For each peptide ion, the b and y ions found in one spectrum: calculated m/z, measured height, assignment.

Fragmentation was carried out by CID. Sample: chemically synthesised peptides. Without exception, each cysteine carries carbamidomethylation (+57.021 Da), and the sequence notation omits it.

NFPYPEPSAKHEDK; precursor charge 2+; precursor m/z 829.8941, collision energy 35
262.140, int 30 (y2)
359.171, int 50 (b3)
456.233, int 20 (y8 2+)
522.235, int 30 (b4)
528.241, int 50 (y4)
569.280, int 290 (y10 2+)
650.812, int 10 (y11 2+)
656.336, int 20 (y5)
699.338, int 999 (y12 2+)
748.330, int 60 (b6)
756.841, int 140 (b13 2+)
772.873, int 100 (y13 2+)
911.458, int 160 (y8)
1040.501, int 10 (y9)
1131.547, int 20 (b10)
1137.553, int 380 (y10)
1300.617, int 30 (y11)
1397.670, int 140 (y12)

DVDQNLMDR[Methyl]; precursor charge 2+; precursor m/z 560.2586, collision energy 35
189.135, int 400 (y1)
215.103, int 230 (b2)
274.647, int 10 (y4 2+)
304.162, int 230 (y2)
330.130, int 120 (b3)
331.668, int 20 (y5 2+)
395.697, int 100 (y6 2+)
435.202, int 609 (y3)
453.211, int 769 (y7 2+)
458.188, int 140 (b4)
502.745, int 250 (y8 2+)
548.286, int 290 (y4)
572.231, int 70 (b5)
662.329, int 490 (y5)
685.315, int 310 (b6)
790.388, int 210 (y6)
816.356, int 120 (b7)
905.415, int 999 (y7)
931.383, int 100 (b8)

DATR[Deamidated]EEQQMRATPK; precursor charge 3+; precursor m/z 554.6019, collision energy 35
187.071, int 50 (b2)
244.166, int 20 (y2)
286.679, int 20 (y5 2+)
288.119, int 70 (b3)
352.148, int 40 (b6 2+)
416.250, int 70 (y4)
445.204, int 40 (b4)
480.258, int 100 (y8 2+)
544.779, int 400 (y9 2+)
545.727, int 50 (b9 2+)
574.247, int 20 (b5)
609.301, int 999 (y10 2+)
687.843, int 410 (y11 2+)
709.820, int 10 (b12 2+)
738.367, int 509 (y12 2+)

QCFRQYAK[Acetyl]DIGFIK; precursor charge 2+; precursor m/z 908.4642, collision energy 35
260.197, int 10 (y2)
289.096, int 10 (b2)
407.265, int 50 (y3)
431.755, int 30 (y7 2+)
464.287, int 180 (y4)
548.805, int 10 (y9 2+)
562.769, int 30 (b8 2+)
577.371, int 669 (y5)
592.266, int 40 (b4)
612.835, int 10 (y10 2+)
620.282, int 150 (b9 2+)
676.824, int 60 (b10 2+)
690.885, int 20 (y11 2+)
692.398, int 150 (y6)
705.335, int 200 (b11 2+)
720.325, int 50 (b5)
764.420, int 80 (y12 2+)
778.869, int 170 (b12 2+)
835.411, int 140 (b13 2+)
844.435, int 130 (y13 2+)
862.503, int 160 (y7)
883.388, int 100 (b6)
933.540, int 50 (y8)
954.425, int 160 (b7)
1096.604, int 70 (y9)
1124.531, int 180 (b8)
1224.662, int 40 (y10)
1239.557, int 999 (b9)
1352.642, int 200 (b10)
1409.663, int 90 (b11)
1527.832, int 20 (y12)
1556.731, int 150 (b12)
1669.816, int 80 (b13)
1687.862, int 10 (y13)

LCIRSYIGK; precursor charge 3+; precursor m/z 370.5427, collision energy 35
147.113, int 10 (y1)
204.134, int 20 (y2)
272.157, int 20 (b4 2+)
274.122, int 90 (b2)
317.218, int 20 (y3)
362.211, int 60 (y6 2+)
397.205, int 10 (b6 2+)
418.753, int 989 (y7 2+)
498.768, int 999 (y8 2+)
567.314, int 20 (y5)
793.403, int 20 (b6)

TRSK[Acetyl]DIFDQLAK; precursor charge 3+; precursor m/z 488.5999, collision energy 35
147.113, int 30 (y1)
218.150, int 60 (y2)
258.156, int 40 (b2)
287.663, int 20 (y5 2+)
315.664, int 160 (b5 2+)
331.234, int 30 (y3)
345.188, int 10 (b3)
361.198, int 440 (y6 2+)
372.206, int 889 (b6 2+)
417.740, int 100 (y7 2+)
445.740, int 350 (b7 2+)
459.293, int 70 (y4)
475.253, int 80 (y8 2+)
503.254, int 50 (b8 2+)
515.294, int 70 (b4)
560.306, int 10 (y9 2+)
567.283, int 40 (b9 2+)
574.320, int 460 (y5)
603.822, int 50 (y10 2+)
623.825, int 130 (b10 2+)
630.321, int 370 (b5)
659.344, int 300 (b11 2+)
721.388, int 999 (y6)
743.405, int 270 (b6)
834.472, int 40 (y7)
949.499, int 20 (y8)

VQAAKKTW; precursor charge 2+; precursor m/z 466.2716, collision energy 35
205.097, int 105 (y1)
228.134, int 383 (b2)
299.171, int 128 (b3)
306.145, int 105 (y2)
352.708, int 128 (y6 2+)
364.227, int 35 (b7 2+)
370.208, int 139 (b4)
416.737, int 314 (y7 2+)
434.240, int 151 (y3)
498.303, int 35 (b5)
562.335, int 93 (y4)
626.398, int 186 (b6)
633.372, int 232 (y5)
704.409, int 999 (y6)
727.446, int 139 (b7)

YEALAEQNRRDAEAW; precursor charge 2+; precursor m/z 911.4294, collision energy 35
276.134, int 50 (y2)
293.113, int 280 (b2)
364.150, int 529 (b3)
405.177, int 20 (y3)
452.225, int 20 (y7 2+)
477.234, int 210 (b4)
509.247, int 10 (y8 2+)
573.276, int 10 (y9 2+)
616.313, int 60 (b10 2+)
673.316, int 200 (y11 2+)
673.826, int 30 (b11 2+)
709.345, int 30 (b12 2+)
729.858, int 629 (y12 2+)
747.342, int 190 (y6)
765.376, int 100 (y13 2+)
773.866, int 30 (b13 2+)
805.373, int 759 (b7)
829.898, int 30 (y14 2+)
903.443, int 100 (y7)
1075.517, int 290 (b9)
1345.624, int 999 (y11)
1346.645, int 430 (b11)
1458.708, int 160 (y12)
1529.745, int 310 (y13)

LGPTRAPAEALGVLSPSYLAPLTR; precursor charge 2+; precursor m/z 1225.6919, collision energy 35
369.213, int 23 (b4)
486.303, int 256 (y4)
525.314, int 244 (b5)
557.341, int 163 (y5)
567.817, int 35 (b12 2+)
596.352, int 139 (b6)
617.351, int 35 (b13 2+)
670.425, int 116 (y6)
687.393, int 23 (y13 2+)
693.404, int 23 (b7)
717.409, int 23 (b15 2+)
764.441, int 139 (b8)
765.936, int 35 (b16 2+)
779.454, int 23 (y15 2+)
809.452, int 12 (b17 2+)
833.488, int 128 (y7)
843.975, int 23 (y16 2+)
879.493, int 23 (y17 2+)
890.983, int 35 (b18 2+)
893.484, int 964 (b9)
920.520, int 105 (y8)
928.020, int 46 (y18 2+)
947.525, int 93 (b19 2+)
963.538, int 58 (y19 2+)
964.521, int 151 (b10)
983.044, int 58 (b20 2+)
1017.573, int 604 (y9)
1031.570, int 70 (b21 2+)
1041.589, int 151 (y20 2+)
1077.605, int 186 (b11)
1088.112, int 81 (b22 2+)
1104.605, int 488 (y10)
1134.627, int 244 (b12)
1138.636, int 35 (b23 2+)
1140.639, int 128 (y22 2+)
1169.150, int 186 (y23 2+)
1217.689, int 430 (y11)
1233.695, int 128 (b13)
1316.757, int 197 (y12)
1346.779, int 267 (b14)
1373.779, int 511 (y13)
1433.811, int 232 (b15)
1486.863, int 279 (y14)
1530.864, int 46 (b16)
1557.900, int 999 (y15)
1617.896, int 58 (b17)
1686.943, int 128 (y16)
1757.980, int 58 (y17)
1780.959, int 93 (b18)
1855.032, int 709 (y18)
1894.043, int 163 (b19)
1926.069, int 395 (y19)
1965.080, int 360 (b20)

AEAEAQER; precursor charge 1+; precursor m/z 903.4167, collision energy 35
304.162, int 20 (y2)
472.204, int 20 (b5)
503.257, int 370 (y4)
600.262, int 40 (b6)
632.300, int 20 (y5)
703.337, int 999 (y6)
729.305, int 40 (b7)